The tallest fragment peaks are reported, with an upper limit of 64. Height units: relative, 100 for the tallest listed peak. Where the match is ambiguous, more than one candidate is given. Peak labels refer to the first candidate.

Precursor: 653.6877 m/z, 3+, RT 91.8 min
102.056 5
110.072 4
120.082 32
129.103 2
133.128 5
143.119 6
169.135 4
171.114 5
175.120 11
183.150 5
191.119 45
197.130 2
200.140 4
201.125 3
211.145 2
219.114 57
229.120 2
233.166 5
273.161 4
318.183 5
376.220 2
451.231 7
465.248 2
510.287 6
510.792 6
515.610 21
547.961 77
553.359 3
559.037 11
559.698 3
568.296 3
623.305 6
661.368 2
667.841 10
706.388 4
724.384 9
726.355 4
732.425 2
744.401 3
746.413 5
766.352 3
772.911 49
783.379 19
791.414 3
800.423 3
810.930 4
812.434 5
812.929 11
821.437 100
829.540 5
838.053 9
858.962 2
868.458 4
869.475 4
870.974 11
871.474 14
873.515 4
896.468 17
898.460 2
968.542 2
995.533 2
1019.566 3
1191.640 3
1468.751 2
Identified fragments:
- y14++, 821.44
- y14+++, 547.96
- b2, 219.11
- y13++, 772.91
- a2, 191.12
- immonium F, 120.08
- y15++ 13C, 871.47
- y15++, 870.97
- y14-NH3++, 812.93
- y1, 175.12
- y11++, 667.84
- y12++, 724.38
- y3, 451.23
- y8++ 13C, 510.79
- int PPLAED, 623.31
- y8++, 510.29
- immonium E, 102.06
- int PL-CO, 183.15
- b3, 318.18
- y14-H2O++, 812.43
- int VP-CO, 169.14
- y8, 1019.57
- int DL-CO, 201.13
- int DL, 229.12
- int VP, 197.13
- int PL, 211.15
Possible peptides:
1. AFVPPLAEDLLARDFER [very strong, 99%]
Modified residues: none; Chemical formula: C90H139N23O26; Mass error: +7.7 ppm; Bond coverage: 8 of 16; Protein match: Arf-GAP with Rho-GAP domain, ANK repeat and PH domain-containing protein 1 (ARAP1, Q96P48); Protein positions: 848-864

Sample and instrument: Source organism: Homo sapiens. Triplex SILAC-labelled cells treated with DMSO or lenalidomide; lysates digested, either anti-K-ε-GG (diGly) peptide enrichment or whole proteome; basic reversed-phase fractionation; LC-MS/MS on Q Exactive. For digestion, trypsin was used. MS/MS fragmentation: HCD.